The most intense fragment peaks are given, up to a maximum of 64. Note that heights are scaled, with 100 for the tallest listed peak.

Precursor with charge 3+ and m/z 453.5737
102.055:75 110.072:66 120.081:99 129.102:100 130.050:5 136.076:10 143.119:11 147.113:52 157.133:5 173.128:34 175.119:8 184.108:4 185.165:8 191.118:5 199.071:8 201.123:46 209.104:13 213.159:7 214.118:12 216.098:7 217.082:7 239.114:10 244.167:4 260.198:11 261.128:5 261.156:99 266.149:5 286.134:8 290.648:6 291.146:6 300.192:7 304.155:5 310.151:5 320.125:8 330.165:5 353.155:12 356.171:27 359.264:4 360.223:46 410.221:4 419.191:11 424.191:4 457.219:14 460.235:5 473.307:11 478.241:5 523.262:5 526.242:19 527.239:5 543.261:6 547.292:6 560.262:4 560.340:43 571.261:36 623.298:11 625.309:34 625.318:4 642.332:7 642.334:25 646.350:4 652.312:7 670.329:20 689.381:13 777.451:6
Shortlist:
1) FAHTNVESLVNK, probability 0.99
Molecular formula: C60H95N17O19
Precursor mass error: +0.2 ppm
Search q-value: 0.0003
Source protein: Protein disulfide-isomerase (PDIA3, A0A8C0NPX9)
Location: 184-195
Precursor neutral mass: 1357.699 Da
Ion assignments: y1 +K (147.113), y2 +N (261.156), y3 +V (360.223), y4 +L (473.307), y5 +S (560.340), y6 +E (689.381), b3 +FAH (356.171), b4 +T (457.219), b5 +N (571.261), b5^2 (286.134), b6 +V (670.329), y1-H2O (129.102), a2 (191.118), a6 (642.334), internal SL-CO (173.128), internal LV-CO (185.165), internal ES-H2O (199.071), internal SL (201.123), internal AH (209.104), internal LV (213.159), internal NV (214.118), internal TN (216.098), internal ES (217.082), internal HT (239.114), internal SLV (300.192), internal AHT (310.151), internal ESL (330.165), internal HTN (353.155), internal AHTN (424.191), immonium E (102.055), immonium H (110.072), immonium F (120.081)

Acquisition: Biological source: Canis lupus familiaris. Sample details: material: secretome (conditioned medium) of adipose-derived mesenchymal stem cells; medium: DMEM low glucose. Proteolysis was carried out with trypsin. Tandem mass spectra were obtained on Q Exactive Plus.